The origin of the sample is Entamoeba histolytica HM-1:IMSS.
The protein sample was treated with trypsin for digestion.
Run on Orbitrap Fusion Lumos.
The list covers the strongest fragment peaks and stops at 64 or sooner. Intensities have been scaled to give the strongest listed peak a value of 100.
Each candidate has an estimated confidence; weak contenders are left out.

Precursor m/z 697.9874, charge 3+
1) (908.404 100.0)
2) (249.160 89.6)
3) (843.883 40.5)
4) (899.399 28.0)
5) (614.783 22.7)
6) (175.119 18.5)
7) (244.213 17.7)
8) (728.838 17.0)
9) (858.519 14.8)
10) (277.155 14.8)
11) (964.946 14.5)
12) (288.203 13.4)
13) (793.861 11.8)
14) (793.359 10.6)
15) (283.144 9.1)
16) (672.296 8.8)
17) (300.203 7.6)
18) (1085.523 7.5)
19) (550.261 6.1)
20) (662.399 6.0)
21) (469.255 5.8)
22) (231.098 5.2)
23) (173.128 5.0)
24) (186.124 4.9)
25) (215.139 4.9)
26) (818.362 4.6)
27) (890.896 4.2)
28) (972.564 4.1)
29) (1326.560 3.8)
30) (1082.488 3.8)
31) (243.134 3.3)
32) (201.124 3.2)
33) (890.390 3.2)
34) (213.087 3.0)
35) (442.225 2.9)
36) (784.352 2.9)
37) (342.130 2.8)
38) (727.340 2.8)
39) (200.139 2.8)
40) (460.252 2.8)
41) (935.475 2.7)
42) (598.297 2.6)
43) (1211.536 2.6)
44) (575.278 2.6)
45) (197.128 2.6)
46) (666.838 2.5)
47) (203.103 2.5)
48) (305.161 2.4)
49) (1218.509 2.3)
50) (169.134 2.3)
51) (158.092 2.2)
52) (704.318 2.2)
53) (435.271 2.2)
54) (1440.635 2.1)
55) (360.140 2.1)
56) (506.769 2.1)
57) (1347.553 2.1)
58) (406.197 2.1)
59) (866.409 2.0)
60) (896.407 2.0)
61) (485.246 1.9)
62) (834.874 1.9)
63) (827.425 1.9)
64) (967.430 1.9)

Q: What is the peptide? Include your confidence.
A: YIETELDESEREEFFR (prob. 0.99)

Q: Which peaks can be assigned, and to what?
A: 158.092 is y1-NH3 | 175.119 is y1 | 203.103 is internal ET-CO | 213.087 is internal ET-H2O | 215.139 is internal IE-CO | 231.098 is internal ET | 243.134 is internal IE | 249.160 is a2 | 277.155 is b2 | 305.161 is y2-NH3 | 342.130 is internal ETE-H2O | 360.140 is internal ETE | 406.197 is b3 | 442.225 is y6²⁺ | 469.255 is y3 | 550.261 is y8²⁺ | 598.297 is y4 | 614.783 is y9²⁺ | 672.296 is y10²⁺ | 727.340 is y5 | 728.838 is y11²⁺ | 784.352 is y12-H2O²⁺ | 793.359 is y12²⁺ | 793.861 is y12²⁺ iso1 | 834.874 is y13-H2O²⁺ | 843.883 is y13²⁺ | 866.409 is y6-NH3 | 899.399 is y14-H2O²⁺ | 908.404 is y14²⁺ | 964.946 is y15²⁺ | 1082.488 is y8-NH3 | 1211.536 is y9-NH3 | 1326.560 is y10-NH3

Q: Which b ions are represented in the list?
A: b2 and b3.

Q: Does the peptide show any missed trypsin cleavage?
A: Cleavage did not occur after R11; the total is 1.

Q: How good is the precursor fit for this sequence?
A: Error -1.4 ppm vs. calculated m/z 697.9884.